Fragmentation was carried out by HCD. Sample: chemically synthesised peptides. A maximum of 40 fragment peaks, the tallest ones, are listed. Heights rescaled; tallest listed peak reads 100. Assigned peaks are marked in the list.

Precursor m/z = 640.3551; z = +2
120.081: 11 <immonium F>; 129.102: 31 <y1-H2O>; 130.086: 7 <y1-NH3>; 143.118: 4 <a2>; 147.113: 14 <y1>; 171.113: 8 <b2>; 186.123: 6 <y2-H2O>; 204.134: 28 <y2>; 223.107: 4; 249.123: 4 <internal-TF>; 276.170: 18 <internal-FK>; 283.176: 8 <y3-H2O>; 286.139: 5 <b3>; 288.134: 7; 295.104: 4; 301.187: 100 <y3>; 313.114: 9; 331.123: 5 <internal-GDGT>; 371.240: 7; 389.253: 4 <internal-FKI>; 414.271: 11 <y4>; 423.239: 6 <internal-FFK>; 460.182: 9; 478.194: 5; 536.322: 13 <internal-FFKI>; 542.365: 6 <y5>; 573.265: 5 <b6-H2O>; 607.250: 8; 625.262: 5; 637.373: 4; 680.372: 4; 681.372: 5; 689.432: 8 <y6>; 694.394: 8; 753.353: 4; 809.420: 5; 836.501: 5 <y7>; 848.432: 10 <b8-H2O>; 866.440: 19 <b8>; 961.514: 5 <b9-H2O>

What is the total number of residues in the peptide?
12 residues long.

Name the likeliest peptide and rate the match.
IGDGTFFKIPGK
Assignment confidence: 0.99
Not ruled out: none found